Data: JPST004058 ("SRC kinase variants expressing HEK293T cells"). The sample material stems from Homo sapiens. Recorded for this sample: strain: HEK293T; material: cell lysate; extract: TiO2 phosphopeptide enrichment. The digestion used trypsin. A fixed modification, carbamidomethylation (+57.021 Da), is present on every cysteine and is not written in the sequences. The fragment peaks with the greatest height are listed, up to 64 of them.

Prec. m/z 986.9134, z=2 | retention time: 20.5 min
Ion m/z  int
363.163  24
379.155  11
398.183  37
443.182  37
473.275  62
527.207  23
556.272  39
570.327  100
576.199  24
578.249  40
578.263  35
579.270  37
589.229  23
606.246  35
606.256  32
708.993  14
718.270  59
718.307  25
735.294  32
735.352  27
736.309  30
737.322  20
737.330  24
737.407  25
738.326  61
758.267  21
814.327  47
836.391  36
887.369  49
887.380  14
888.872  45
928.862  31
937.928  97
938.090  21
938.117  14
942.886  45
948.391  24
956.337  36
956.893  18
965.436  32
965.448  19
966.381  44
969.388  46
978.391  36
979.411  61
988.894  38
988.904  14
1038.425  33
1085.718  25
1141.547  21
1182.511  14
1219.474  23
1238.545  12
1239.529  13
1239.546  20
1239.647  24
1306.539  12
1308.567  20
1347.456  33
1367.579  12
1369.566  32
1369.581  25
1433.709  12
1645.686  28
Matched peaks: 570.33 (y5); 937.93 (precursor-98^2); 473.28 (y4); 718.27 (b6-17); 887.37 (y15^2); 814.33 (y14-17^2); 942.89 (y16-17^2); 443.18 (b4); 978.39 (precursor-17^2); 836.39 (y7); 578.26 (a5); 735.29 (b6); 965.44 (y8); 606.26 (b5); 589.23 (b5-17); 1219.47 (b11-17); 737.32 (y6); 1238.55 (y11); 1367.58 (y12)
Call: AQENYEGSEEVS[Phospho]PPQTK (99%)
Modified residues: phosphorylation on S12
Elemental formula: C79H122N21O36P
Backbone bonds with an ion: 9 of 16
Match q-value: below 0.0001
Protein's organism: Homo sapiens
Precursor neutral mass: 1971.812 Da
Residues the ladder does not order: A1-Q2, E3-N4, G7-E9, P14-K17